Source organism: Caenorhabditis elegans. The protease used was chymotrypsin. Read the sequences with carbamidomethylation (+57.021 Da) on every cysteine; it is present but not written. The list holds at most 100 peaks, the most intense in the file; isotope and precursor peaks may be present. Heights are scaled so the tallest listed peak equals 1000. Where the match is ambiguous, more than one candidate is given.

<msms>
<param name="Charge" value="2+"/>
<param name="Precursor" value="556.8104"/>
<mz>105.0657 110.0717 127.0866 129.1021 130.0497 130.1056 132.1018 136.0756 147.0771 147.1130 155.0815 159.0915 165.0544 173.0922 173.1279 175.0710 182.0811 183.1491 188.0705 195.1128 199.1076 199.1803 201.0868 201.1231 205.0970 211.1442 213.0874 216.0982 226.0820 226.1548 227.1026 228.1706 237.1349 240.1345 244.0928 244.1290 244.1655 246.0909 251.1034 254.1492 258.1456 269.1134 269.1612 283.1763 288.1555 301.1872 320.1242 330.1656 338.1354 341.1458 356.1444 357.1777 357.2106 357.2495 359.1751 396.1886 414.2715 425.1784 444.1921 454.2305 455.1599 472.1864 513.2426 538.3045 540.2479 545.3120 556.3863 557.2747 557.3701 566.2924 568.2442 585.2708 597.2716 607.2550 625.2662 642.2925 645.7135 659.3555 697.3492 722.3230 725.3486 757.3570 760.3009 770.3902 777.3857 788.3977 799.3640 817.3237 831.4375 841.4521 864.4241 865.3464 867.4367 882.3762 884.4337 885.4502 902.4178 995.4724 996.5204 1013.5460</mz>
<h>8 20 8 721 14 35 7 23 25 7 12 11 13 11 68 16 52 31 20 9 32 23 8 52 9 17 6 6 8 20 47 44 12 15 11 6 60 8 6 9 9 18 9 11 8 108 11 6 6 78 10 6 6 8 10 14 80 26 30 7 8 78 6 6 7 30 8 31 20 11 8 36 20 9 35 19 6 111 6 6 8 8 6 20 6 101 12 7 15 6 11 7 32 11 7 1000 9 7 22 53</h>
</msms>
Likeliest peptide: VKPENMLGPK [99%]
Formula: C49H85N13O14S
Theoretical neutral mass: 1111.6060 Da
Matched intensity: 75%
Cleavages seen: 9 of 9
Protein's organism: Caenorhabditis elegans
Measured neutral mass: 1111.606 Da
Identified fragments:
- 127.0866: int(GP-CO)
- 129.1021: y1-H2O
- 130.1056: y1-H2O 13C
- 147.1130: y1
- 155.0815: int(GP)
- 199.1076: int(PE-CO)
- 211.1442: b2-NH3
- 216.0982: int(EN-CO)
- 226.0820: int(EN-H2O)
- 226.1548: y2-H2O
- 227.1026: int(PE)
- 228.1706: b2
- 244.0928: int(EN)
- 244.1655: y2
- 246.0909: int(NM)
- 283.1763: y3-H2O
- 301.1872: y3
- 341.1458: int(PEN)
- 359.1751: int(NML)
- 414.2715: y4
- 472.1864: int(PENM)
- 545.3120: y5
- 585.2708: int(PENML)
- 642.2925: int(PENMLG)
- 659.3555: y6
- 770.3902: y7-H2O
- 788.3977: y7
- 867.4367: y8-H2O
- 885.4502: y8
- 996.5204: y9-NH3
- 1013.5460: y9